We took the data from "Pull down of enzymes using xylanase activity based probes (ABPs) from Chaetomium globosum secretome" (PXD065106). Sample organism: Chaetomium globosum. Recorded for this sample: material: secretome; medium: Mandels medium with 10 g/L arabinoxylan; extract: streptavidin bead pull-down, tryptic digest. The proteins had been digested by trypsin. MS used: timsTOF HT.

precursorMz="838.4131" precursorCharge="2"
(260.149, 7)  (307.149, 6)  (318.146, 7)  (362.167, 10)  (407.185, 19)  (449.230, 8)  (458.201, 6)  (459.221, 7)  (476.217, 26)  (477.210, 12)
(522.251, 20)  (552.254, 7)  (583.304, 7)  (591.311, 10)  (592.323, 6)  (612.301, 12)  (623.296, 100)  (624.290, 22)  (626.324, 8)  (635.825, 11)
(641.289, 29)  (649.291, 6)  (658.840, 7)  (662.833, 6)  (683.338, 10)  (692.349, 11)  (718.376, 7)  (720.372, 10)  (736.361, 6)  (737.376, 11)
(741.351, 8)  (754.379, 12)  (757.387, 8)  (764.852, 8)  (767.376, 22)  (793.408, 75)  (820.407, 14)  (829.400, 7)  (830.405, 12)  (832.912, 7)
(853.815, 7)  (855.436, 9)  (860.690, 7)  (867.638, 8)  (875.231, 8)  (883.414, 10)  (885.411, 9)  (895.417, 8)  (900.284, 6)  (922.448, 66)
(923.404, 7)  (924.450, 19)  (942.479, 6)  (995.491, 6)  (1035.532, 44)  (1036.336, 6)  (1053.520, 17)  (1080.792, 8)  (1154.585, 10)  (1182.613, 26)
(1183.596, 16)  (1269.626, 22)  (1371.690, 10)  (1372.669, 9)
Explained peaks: 522.25: y6 | 623.30: y7 | 793.41: y9 | 922.45: y10 | 1035.53: y11 | 1182.61: y12 | 1269.63: y13 | 767.38: y15++ | 407.19: b4 | 641.29: b6 | 754.38: b7 | 883.41: b8 | 1053.52: b10 | 1154.59: b11 | 718.38: y8-H2O | 626.32: y13-H2O++ | 476.22: b5-H2O | 736.36: b7-H2O | 829.40: prec-H2O++
Rank 1: AAYTSFLEGITSGGSSK - confident, 99%
Chemical formula: C73H114N18O27; Theoretical neutral mass: 1674.8101 Da; Error: +0.9 ppm; Explained intensity: 57%; Bond coverage: 8 of 16; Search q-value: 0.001; Protein: Beta-xylanase (CHGG_10969, Q2GM35); Observed mass: 1674.812 Da